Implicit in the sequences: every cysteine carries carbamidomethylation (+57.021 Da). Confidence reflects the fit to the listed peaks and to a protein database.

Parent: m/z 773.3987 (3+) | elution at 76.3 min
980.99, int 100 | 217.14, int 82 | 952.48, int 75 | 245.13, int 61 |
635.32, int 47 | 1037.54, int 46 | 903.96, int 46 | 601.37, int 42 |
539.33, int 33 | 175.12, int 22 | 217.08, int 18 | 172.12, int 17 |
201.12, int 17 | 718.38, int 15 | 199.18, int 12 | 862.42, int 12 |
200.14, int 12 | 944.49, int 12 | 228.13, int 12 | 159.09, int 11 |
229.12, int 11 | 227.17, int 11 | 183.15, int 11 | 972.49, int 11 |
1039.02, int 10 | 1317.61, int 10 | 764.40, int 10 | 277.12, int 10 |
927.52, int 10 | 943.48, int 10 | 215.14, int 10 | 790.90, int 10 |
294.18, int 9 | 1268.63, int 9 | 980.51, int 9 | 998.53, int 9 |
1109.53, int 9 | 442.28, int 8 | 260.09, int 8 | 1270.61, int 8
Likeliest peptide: MLIGPPEELSLRPSANSMTFK
Probability: 0.90
Alternative assignments: none
Mods: none | Chemical formula: C102H168N26O31S2 | Error: -2.9 ppm | Intensity explained: 55% | Cleavages seen: 6 of 20 | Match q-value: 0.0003 | Observed mass: 2317.174 Da
Ion assignments:
- 294.18: y2
- 903.96: y16^2
- 952.48: y17^2
- 980.99: y18^2
- 1037.54: y19^2
- 245.13: b2
- 980.51: b9
- 943.48: y17-H2O^2
- 972.49: y18-NH3^2
- 217.14: a2
- 199.18: int. LI-CO
- 201.12: int. LS
- 227.17: int. LI

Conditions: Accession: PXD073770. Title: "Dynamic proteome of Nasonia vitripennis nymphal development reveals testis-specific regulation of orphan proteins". This sample is of Nasonia vitripennis origin. Proteolytic enzyme: trypsin. The experiment used Q Exactive HF as its mass spectrometer.